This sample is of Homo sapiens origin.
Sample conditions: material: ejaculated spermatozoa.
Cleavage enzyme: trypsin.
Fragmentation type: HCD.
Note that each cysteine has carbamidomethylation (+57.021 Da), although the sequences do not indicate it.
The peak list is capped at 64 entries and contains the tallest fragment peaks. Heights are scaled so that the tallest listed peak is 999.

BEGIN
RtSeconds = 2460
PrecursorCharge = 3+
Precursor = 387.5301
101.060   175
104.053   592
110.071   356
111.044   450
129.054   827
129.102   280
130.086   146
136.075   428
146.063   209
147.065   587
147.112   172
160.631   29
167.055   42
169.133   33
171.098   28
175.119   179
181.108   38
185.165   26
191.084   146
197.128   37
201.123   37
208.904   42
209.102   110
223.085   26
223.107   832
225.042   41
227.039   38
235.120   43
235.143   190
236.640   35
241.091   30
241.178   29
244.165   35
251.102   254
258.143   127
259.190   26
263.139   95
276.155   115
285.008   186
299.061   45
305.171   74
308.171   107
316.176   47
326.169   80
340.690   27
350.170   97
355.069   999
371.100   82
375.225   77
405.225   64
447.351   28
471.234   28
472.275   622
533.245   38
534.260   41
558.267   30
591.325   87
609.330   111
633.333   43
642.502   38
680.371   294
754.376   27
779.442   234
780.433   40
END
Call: MSYVAHPVEK (confidence 99%)
Modifications: none; Formula: C52H81N13O15S; Calculated mass: 1159.5696 Da; Precursor error: -1.0 ppm; Backbone bonds with an ion: 7 of 9; From protein: Stabilizer of axonemal microtubules 1 (SAXO1, Q8IYX7); Location: 209-218; Taxon: Homo sapiens; Stretches of unproven order: M1-Y3
Fragment assignments: imm. M at 104.05, imm. H at 110.07, y1-H2O at 129.10, y1-NH3 at 130.09, imm. Y at 136.08, y1 at 147.11, a2 at 191.08, y4^2 at 236.64, y2-H2O at 258.14, y2 at 276.16, y5^2 at 305.17, internal VAH at 308.17, internal PVE at 326.17, y6^2 at 340.69, internal SYV at 350.17, y3 at 375.23, internal VAHP at 405.23, internal YVAH at 471.23, y4 at 472.28, y5-H2O at 591.33, y5 at 609.33, y6 at 680.37, y7 at 779.44